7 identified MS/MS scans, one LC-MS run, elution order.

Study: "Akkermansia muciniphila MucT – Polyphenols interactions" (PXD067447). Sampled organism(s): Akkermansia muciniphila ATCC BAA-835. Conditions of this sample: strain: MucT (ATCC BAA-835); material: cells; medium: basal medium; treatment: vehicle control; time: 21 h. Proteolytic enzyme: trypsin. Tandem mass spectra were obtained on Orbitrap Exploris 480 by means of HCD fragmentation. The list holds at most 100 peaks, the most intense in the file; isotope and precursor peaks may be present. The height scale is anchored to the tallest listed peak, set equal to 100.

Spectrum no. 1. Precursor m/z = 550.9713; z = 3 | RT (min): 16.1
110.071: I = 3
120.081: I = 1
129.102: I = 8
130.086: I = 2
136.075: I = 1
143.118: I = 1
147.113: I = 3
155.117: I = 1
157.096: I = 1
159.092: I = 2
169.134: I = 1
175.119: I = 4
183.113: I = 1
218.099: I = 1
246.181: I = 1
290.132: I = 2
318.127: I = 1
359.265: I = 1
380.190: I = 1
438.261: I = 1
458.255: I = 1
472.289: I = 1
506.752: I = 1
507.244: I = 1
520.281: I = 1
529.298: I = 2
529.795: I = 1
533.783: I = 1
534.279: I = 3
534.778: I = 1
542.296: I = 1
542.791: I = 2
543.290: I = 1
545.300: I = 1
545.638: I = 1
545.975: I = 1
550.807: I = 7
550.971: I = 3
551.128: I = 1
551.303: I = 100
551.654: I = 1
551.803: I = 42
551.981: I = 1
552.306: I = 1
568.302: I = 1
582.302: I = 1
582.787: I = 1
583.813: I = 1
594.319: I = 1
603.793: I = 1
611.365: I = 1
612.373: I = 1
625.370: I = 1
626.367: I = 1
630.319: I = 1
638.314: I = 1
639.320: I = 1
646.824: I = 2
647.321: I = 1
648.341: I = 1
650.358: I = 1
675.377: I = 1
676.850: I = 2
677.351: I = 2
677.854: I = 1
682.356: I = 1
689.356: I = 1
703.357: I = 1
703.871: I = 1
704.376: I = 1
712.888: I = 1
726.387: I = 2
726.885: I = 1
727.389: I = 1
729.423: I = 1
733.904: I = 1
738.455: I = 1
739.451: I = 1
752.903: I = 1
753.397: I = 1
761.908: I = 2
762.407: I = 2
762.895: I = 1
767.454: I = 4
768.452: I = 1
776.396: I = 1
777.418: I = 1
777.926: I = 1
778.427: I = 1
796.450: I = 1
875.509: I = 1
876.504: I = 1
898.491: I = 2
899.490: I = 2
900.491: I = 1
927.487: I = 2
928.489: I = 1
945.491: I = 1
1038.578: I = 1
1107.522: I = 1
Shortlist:
1. KAVGEGAYHLHELVK, almost certain, 99%
Mass error: +1.9 ppm
Protein match: FAD linked oxidase domain protein (Amuc_1466, B2UL15)
Protein's organism: Akkermansia muciniphila
Identified fragments: 129.102 is y1-H2O | 550.971 is prec+++ | 147.113 is y1 | 110.071 is H immonium | 726.387 is y13++ | 676.850 is y12++ | 762.407 is y14++ isotope | 761.908 is y14++ | 130.086 is y1-NH3 | 646.824 is b12++ | 677.351 is y12++ isotope | 542.296 is b6 | 726.885 is y13++ isotope | 545.300 is prec-NH3+++ | 875.509 is y7 | 625.370 is y5 | 703.357 is b13++ | 738.455 is y6 | 776.396 is b8 | 647.321 is b12++ isotope | 545.638 is prec-NH3+++ isotope | 246.181 is y2 | 136.075 is Y immonium | 183.113 is b2-NH3 | 583.813 is y10++ | 739.451 is y6 isotope | 438.261 is y7++ | 753.397 is y14-NH3++ | 359.265 is y3 | 727.389 is y13++ 2nd isotope | 582.302 is b11++ | 648.341 is y11++ | 380.190 is b8-NH3++ | 545.975 is prec-NH3+++ 2nd isotope | 1038.578 is y8 | 752.903 is b14++ | 677.854 is y12++ 2nd isotope | 638.314 is b12-NH3++

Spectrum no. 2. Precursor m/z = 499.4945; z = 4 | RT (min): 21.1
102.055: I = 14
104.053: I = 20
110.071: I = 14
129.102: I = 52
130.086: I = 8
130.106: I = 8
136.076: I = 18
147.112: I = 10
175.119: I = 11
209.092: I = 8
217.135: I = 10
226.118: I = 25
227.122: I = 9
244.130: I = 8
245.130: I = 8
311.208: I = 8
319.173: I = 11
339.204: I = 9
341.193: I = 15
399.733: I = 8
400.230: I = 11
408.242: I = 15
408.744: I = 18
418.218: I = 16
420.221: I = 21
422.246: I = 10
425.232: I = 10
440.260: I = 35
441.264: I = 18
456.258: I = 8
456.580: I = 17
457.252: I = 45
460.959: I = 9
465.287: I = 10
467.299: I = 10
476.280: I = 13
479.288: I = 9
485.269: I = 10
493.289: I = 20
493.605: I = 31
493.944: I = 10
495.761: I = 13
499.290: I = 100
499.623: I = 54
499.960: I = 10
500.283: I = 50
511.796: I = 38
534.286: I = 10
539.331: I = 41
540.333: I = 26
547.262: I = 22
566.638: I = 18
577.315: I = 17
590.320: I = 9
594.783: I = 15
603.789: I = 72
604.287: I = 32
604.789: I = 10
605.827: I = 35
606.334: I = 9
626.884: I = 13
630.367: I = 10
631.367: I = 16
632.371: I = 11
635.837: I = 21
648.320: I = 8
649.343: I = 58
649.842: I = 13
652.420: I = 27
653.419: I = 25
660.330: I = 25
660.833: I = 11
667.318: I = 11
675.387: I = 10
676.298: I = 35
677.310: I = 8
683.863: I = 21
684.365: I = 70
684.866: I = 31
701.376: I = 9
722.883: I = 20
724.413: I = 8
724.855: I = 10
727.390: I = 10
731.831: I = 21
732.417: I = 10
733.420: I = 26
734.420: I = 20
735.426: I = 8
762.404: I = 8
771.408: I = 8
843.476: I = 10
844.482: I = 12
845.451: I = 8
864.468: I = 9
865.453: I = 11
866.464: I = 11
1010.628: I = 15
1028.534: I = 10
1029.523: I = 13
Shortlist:
1. RGGFEEIGSREDELTGSR, almost certain, 99%
Mass error: +1.8 ppm
Protein match: GCN5-related N-acetyltransferase (Amuc_0469, B2UNT7)
Protein's organism: Akkermansia muciniphila
Identified fragments: 603.789 is y11++ | 676.298 is b6 | 604.287 is y11++ isotope | 660.330 is y12++ | 547.262 is b5 | 420.221 is y4 | 731.831 is b13++ | 418.218 is b4 | 594.783 is y11-H2O++ | 102.055 is E immonium | 175.119 is y1 | 319.173 is y3 | 660.833 is y12++ isotope | 667.318 is b12++ | 604.789 is y11++ 2nd isotope | 724.855 is y13++
Another precursor seems to contribute: DKNKPFLLVVGHK, 3+, precursor 498.97. Ions: 147.112 is y1 | 244.130 is b2 | 341.193 is y3 | 440.260 is y4 | 539.331 is y5 | 843.476 is b7

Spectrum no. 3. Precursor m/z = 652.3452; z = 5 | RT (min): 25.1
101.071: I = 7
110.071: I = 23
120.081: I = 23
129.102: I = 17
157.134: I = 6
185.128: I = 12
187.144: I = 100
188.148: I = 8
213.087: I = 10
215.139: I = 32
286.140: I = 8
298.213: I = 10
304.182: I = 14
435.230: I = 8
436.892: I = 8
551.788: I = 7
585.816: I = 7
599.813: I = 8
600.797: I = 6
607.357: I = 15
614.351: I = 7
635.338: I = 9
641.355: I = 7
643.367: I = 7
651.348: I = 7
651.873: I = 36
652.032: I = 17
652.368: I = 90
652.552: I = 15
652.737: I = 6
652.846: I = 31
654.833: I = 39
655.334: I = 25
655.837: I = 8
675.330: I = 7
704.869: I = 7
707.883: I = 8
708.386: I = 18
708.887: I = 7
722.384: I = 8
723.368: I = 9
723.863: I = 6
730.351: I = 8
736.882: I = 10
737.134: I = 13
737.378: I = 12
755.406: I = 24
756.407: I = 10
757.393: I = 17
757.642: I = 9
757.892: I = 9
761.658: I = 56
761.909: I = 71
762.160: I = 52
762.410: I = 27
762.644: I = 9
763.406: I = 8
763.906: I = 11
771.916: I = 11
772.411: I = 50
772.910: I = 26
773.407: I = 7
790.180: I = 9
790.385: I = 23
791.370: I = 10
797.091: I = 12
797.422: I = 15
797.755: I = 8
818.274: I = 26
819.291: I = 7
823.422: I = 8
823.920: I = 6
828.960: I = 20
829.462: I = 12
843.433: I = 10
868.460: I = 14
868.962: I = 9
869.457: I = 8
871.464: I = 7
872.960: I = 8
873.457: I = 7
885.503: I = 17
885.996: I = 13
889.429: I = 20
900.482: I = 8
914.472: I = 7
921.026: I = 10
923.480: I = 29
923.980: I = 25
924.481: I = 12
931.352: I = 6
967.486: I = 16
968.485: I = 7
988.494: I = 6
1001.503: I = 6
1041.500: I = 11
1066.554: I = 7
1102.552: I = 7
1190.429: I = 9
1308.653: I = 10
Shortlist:
1. TLVESRVDGKNNVTVTVHPAVGDFDGFQKK, almost certain, 99%
Mass error: +1.7 ppm
Protein match: Glycoside hydrolase family 31 (Amuc_1008, B2UQU9)
Protein's organism: Akkermansia muciniphila
Identified fragments: 187.144 is a2 | 654.833 is y12++ | 215.139 is b2 | 923.480 is y17++ | 655.334 is y12++ isotope | 923.980 is y17++ isotope | 120.081 is F immonium | 110.071 is H immonium | 129.102 is y1-H2O | 757.393 is b14++ | 607.357 is y5 | 797.422 is b23+++ isotope | 304.182 is y5++ | 797.091 is b23+++ | 924.481 is y17++ 2nd isotope | 1041.500 is y9 | 1308.653 is y12 | 757.892 is b14++ isotope | 723.368 is y13++ | 435.230 is y7++ | 655.837 is y12++ 2nd isotope | 188.148 is a2 isotope | 797.755 is b23+++ 2nd isotope | 872.960 is y16++ | 436.892 is y12+++ | 900.482 is b8 | 722.384 is y6 | 823.422 is y15++ | 873.457 is y16++ isotope | 914.472 is y17-H2O++ | 101.071 is Q immonium | 823.920 is y15++ isotope | 723.863 is y13++ isotope
Another precursor seems to contribute: TTTSALCAHLMR, 2+, precursor 652.83. Ions: 730.351 is y6 | 843.433 is y7 | 1001.503 is y9 | 1102.552 is y10

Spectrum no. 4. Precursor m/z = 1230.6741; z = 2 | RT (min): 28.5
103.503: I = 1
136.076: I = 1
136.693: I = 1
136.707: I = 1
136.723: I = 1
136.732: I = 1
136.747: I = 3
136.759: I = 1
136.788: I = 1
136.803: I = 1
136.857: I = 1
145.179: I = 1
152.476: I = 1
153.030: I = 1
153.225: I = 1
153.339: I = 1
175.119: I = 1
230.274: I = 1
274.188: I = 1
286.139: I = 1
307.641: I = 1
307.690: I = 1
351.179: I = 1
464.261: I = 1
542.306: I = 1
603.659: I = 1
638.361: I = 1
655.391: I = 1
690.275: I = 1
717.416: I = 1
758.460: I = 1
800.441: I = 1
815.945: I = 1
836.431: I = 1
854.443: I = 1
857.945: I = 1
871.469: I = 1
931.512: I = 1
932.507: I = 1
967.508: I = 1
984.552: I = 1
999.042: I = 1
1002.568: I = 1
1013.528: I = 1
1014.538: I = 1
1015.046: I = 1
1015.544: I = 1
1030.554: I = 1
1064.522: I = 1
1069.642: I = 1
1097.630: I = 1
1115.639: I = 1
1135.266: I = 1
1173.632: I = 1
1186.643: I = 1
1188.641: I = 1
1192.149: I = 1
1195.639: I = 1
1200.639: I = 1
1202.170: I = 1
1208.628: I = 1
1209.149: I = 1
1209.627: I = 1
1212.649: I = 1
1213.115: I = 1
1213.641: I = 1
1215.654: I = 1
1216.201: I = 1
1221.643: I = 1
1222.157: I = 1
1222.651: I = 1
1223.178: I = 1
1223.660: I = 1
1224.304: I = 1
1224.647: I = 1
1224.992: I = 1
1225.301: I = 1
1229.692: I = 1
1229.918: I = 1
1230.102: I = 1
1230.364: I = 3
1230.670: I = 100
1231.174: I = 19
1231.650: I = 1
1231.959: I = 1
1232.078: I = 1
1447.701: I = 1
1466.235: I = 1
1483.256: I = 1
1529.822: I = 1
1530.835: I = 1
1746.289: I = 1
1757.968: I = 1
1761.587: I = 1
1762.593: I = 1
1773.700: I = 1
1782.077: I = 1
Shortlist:
1. AAAHLPRVDAIGGSSAGVIINSEVR, highly likely, 90%
Mass error: +3.7 ppm
Protein match: ROK family protein (Amuc_0590, B2UPF0)
Protein's organism: Akkermansia muciniphila
Identified fragments: 1230.670 is prec++ | 1231.174 is prec++ isotope | 1097.630 is b11-H2O | 1186.643 is y24-NH3++ | 1222.157 is prec-NH3++ | 1212.649 is b13-NH3 | 1115.639 is b11 | 1222.651 is prec-NH3++ isotope | 931.512 is b9 | 1529.822 is y16 | 175.119 is y1 | 464.261 is b5 | 274.188 is y2 | 984.552 is b10-H2O | 1530.835 is y16 isotope | 999.042 is y20++ | 351.179 is b4 | 717.416 is b7 | 815.945 is b18++ | 286.139 is VDA internal

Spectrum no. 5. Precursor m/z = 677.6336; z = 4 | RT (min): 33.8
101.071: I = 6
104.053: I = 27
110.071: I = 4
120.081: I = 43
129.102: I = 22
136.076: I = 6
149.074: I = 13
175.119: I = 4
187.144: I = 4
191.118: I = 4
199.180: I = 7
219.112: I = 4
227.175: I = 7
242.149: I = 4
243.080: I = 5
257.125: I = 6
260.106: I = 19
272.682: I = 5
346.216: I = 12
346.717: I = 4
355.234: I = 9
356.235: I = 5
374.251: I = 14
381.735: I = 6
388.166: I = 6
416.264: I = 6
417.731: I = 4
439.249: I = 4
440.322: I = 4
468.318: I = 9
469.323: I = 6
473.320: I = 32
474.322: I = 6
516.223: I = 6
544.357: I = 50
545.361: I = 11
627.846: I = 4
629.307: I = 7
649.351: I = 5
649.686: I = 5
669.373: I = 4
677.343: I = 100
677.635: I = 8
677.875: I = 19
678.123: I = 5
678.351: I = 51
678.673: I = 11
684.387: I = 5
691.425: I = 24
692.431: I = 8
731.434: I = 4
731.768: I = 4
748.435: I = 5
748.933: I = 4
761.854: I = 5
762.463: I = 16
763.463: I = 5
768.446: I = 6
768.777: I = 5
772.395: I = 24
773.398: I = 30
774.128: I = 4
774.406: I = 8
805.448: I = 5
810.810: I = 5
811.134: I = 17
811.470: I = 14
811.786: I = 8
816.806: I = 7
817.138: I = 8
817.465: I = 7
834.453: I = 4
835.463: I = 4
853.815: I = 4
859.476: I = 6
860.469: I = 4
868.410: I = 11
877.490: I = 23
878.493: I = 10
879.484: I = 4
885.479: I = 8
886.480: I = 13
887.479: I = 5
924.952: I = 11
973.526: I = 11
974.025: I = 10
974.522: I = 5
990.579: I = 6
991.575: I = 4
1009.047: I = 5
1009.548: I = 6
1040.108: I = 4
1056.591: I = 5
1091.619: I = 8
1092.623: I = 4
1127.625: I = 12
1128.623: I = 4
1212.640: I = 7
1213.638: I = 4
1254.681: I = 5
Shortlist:
1. MQQQILDKNIKLYTIDAFAVARK, almost certain, 99%
Mass error: +6.0 ppm
Protein match: Pyruvate flavodoxin/ferredoxin oxidoreductase domain protein (Amuc_0799, B2UQ98)
Protein's organism: Akkermansia muciniphila
Identified fragments: 544.357 is y5 | 120.081 is F immonium | 473.320 is y4 | 104.053 is M immonium | 691.425 is y6 | 877.490 is y8 | 129.102 is y1-H2O | 260.106 is b2 | 762.463 is y7 | 374.251 is y3 | 346.216 is y6++ | 545.361 is y5 isotope | 973.526 is b16++ | 878.493 is y8 isotope | 974.025 is b16++ isotope | 677.635 is prec++++ | 817.138 is y21+++ isotope | 692.431 is y6 isotope | 1091.619 is y10 | 816.806 is y21+++ | 629.307 is b5 | 1212.640 is b10 | 474.322 is y4 isotope | 381.735 is y7++ | 388.166 is b3 | 859.476 is b14++ | 990.579 is y9 | 257.125 is QQ internal | 136.076 is Y immonium | 1009.548 is b17++ isotope | 516.223 is b4 | 101.071 is Q immonium | 272.682 is y5++ | 974.522 is b16++ 2nd isotope | 763.463 is y7 isotope | 243.080 is b2-NH3 | 748.435 is y13++ | 649.686 is b16+++ isotope | 1254.681 is y11 | 1009.047 is b17++ | 684.387 is y12++ | 649.351 is b16+++ | 439.249 is y8++ | 731.434 is y19+++ | 1040.108 is y18++ | 731.768 is y19+++ isotope | 991.575 is y9 isotope | 242.149 is QI internal | 1092.623 is y10 isotope | 219.112 is AF internal | 191.118 is AF-CO internal | 346.717 is y6++ isotope | 748.933 is y13++ isotope | 1213.638 is b10 isotope | 627.846 is y11++
Another precursor seems to contribute: ILAGIIPIDSGQR, 2+, precursor 676.90. Ions: 175.119 is y1 | 227.175 is b2 | 355.234 is b4 | 468.318 is b5 | 772.395 is y7 | 885.479 is y8

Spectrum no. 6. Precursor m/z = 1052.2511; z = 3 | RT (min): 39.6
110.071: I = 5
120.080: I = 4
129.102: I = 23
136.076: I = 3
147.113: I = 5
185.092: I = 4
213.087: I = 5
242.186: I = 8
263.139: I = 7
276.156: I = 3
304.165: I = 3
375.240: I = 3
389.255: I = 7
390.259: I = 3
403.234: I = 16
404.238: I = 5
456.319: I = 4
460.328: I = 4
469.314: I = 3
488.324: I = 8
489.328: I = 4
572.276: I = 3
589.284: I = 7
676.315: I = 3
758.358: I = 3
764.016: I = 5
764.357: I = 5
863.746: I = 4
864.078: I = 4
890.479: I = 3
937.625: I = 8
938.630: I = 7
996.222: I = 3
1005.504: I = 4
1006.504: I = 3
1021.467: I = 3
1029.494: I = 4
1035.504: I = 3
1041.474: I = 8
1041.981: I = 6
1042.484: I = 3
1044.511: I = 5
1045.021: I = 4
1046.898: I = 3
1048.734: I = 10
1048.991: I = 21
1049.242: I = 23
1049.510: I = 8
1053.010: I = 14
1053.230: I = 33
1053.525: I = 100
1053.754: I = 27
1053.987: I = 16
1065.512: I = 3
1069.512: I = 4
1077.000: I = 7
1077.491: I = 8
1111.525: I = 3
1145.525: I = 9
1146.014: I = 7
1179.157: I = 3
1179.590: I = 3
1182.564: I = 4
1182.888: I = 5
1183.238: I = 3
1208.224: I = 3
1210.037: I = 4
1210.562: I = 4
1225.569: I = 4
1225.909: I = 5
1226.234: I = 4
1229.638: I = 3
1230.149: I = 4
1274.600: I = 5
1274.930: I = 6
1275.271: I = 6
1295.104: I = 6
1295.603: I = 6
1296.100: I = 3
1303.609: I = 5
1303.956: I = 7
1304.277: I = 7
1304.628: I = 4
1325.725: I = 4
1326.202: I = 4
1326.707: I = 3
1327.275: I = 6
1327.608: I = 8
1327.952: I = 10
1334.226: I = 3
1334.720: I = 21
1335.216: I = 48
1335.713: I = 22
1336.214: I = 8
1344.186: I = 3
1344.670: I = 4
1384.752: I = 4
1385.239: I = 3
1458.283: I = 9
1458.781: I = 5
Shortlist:
1. LKFVPITMEWLTDGEDTGLAPGKKAPVLK, highly likely, 90%
Mass error: +5.3 ppm
Protein match: exo-alpha-sialidase (Amuc_0625, B2UPI5)
Protein's organism: Akkermansia muciniphila
Identified fragments: 129.102 is y1-H2O | 937.625 is y9 | 488.324 is b4 | 242.186 is b2 | 389.255 is b3 | 938.630 is y9 isotope | 147.113 is y1 | 120.080 is F immonium | 460.328 is a4 | 489.328 is b4 isotope | 456.319 is y4 | 890.479 is y18-NH3++ | 390.259 is b3 isotope | 469.314 is y9++

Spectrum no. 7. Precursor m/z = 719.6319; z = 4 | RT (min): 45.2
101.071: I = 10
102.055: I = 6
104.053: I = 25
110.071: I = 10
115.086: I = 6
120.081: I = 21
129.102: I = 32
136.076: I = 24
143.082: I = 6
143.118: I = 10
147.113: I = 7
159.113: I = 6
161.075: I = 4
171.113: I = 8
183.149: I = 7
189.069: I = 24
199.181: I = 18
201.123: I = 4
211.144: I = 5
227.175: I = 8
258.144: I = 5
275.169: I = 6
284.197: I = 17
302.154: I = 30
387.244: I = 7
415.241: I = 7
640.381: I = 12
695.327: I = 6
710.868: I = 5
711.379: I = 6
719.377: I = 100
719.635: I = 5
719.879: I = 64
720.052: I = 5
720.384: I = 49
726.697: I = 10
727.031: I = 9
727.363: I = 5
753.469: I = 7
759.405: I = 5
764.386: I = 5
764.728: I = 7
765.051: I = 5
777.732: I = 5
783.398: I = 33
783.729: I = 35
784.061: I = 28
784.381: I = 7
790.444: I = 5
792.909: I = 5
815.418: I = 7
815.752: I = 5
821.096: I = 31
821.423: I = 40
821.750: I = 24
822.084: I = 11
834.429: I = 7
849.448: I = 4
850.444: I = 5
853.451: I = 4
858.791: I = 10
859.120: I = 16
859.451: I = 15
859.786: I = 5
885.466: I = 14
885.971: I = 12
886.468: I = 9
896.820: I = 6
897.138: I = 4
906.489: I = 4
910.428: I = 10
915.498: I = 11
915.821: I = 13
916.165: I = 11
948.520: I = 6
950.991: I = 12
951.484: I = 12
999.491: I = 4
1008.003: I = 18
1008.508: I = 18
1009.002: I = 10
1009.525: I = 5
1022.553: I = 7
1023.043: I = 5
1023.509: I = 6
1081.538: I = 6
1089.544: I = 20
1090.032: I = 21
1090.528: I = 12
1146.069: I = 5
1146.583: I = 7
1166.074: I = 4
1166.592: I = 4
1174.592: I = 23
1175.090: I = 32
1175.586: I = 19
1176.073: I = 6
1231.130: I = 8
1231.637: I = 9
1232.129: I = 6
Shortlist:
1. MGLLLGLYNMGKYREILSQYEQQK, almost certain, 99%
Mass error: +7.4 ppm
Protein match: Tetratricopeptide TPR_2 repeat protein (Amuc_1240, B2URI0)
Protein's organism: Akkermansia muciniphila
Identified fragments: 783.729 is y19+++ isotope | 783.398 is y19+++ | 129.102 is y1-H2O | 1175.090 is y19++ isotope | 821.096 is y20+++ | 302.154 is b3 | 784.061 is y19+++ 2nd isotope | 104.053 is M immonium | 189.069 is b2 | 136.076 is Y immonium | 1174.592 is y19++ | 1089.544 is y17++ | 1175.586 is y19++ 2nd isotope | 1008.003 is y16++ | 1008.508 is y16++ isotope | 199.181 is LL-CO internal | 284.197 is GLL internal | 859.120 is y21+++ isotope | 859.451 is y21+++ 2nd isotope | 885.466 is y14++ | 885.971 is y14++ isotope | 950.991 is y15++ | 915.498 is y23+++ | 1009.002 is y16++ 2nd isotope | 143.118 is GL-CO internal | 910.428 is y7 | 101.071 is Q immonium | 726.697 is y17+++ | 858.791 is y21+++ | 1231.637 is y20++ isotope | 886.468 is y14++ 2nd isotope | 727.031 is y17+++ isotope | 171.113 is GL internal | 227.175 is LL internal | 1231.130 is y20++ | 387.244 is a4 | 784.381 is y12-NH3++ | 147.113 is y1 | 415.241 is b4 | 102.055 is E immonium | 695.327 is y5 | 1232.129 is y20++ 2nd isotope | 1023.509 is y8 | 275.169 is y2 | 711.379 is y11++ | 792.909 is y12++ | 727.363 is y17+++ 2nd isotope | 258.144 is y2-NH3 | 1146.069 is y18++ | 764.386 is y18+++ | 859.786 is y21+++ 3rd isotope | 201.123 is LS internal | 999.491 is y16-NH3++ | 1166.074 is y19-NH3++ | 161.075 is a2